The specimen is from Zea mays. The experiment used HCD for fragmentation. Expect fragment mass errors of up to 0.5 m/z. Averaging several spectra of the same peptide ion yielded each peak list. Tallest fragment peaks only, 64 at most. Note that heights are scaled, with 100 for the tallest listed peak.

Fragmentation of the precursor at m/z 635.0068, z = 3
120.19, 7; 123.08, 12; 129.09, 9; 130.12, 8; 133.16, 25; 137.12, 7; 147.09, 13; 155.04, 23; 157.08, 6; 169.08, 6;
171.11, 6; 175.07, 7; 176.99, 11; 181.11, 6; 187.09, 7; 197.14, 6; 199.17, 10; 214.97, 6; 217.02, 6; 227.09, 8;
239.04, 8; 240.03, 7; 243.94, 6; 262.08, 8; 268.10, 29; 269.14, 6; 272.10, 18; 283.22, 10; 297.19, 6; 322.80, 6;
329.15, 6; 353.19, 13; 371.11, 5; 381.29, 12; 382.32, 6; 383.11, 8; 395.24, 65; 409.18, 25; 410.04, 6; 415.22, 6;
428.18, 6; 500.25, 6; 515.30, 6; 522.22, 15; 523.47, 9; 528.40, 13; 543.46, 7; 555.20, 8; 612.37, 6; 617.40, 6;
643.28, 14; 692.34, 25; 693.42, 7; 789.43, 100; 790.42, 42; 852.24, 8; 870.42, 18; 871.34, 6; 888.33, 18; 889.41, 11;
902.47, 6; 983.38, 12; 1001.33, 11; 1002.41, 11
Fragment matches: 147.09 = y1, 262.08 = y2, 409.18 = y3, 522.22 = y4, 692.34 = y6, 789.43 = y7, 395.24 = y7++, 902.47 = y8, 171.11 = b2, 329.15 = b4, 428.18 = b5, 272.10 = b6++, 888.33 = b9, 1001.33 = b10, 129.09 = y1-H2O, 617.40 = y5-H2O, 983.38 = b10-H2O, 410.04 = y3 M+1, 693.42 = y6 M+1, 790.42 = y7 M+1, 889.41 = b9 M+1
Call: LGGTVDDTELIPGLIFDK
Confidence: 99%
Modifications: none; Calculated mass: 1901.9986 Da; Share of listed intensity explained: 51%